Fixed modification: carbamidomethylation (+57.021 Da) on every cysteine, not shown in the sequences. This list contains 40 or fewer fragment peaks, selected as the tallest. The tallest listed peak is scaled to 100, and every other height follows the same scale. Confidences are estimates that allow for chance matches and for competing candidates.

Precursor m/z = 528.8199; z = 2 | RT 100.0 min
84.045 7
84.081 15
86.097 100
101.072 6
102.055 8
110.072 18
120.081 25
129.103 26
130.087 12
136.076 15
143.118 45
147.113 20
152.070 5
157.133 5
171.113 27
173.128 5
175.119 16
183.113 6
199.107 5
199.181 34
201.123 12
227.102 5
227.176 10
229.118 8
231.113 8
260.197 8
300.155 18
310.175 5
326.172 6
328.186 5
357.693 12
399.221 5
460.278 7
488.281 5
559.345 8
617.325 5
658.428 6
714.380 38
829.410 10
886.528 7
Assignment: AVEVVVAELK (firm)
Calculated monoisotopic mass: 1055.6227 Da
Share of listed intensity explained: 58%
Bond coverage: 7 of 9
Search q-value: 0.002
Protein: Chaperonin homolog Hsp-60, mitochondrial (hsp-60, P50140)
Residues: 138-147
Protein's organism: Caenorhabditis elegans
Termini: one end was not made by the enzyme
Order taken from the database: A1-V2, A7-E8
Peaks accounted for:
84.045 7 imm(E-H2O)
84.081 15 imm(K-NH3)
86.097 100 imm(L/I)
101.072 6 unknown
102.055 8 imm(E)
110.072 18 unknown
120.081 25 unknown
129.103 26 y1-H2O
130.087 12 y1-NH3
136.076 15 unknown
143.118 45 a2
147.113 20 y1
152.070 5 unknown
157.133 5 unknown
171.113 27 b2
173.128 5 unknown
175.119 16 unknown
183.113 6 unknown
199.107 5 unknown
199.181 34 unknown
201.123 12 int VE-CO
227.102 5 unknown
227.176 10 unknown
229.118 8 int VE
231.113 8 unknown
260.197 8 y2
300.155 18 b3
310.175 5 int VEV-H2O
326.172 6 unknown
328.186 5 int VEV
357.693 12 unknown
399.221 5 b4
460.278 7 y4
488.281 5 unknown
559.345 8 y5
617.325 5 unknown
658.428 6 unknown
714.380 38 unknown
829.410 10 unknown
886.528 7 y8

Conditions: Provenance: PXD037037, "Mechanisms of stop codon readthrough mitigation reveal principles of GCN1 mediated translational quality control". Organisms in this study: Caenorhabditis elegans and Homo sapiens. The proteins were cleaved with trypsin. Peptides were fragmented with HCD and the spectra were recorded on Q Exactive HF.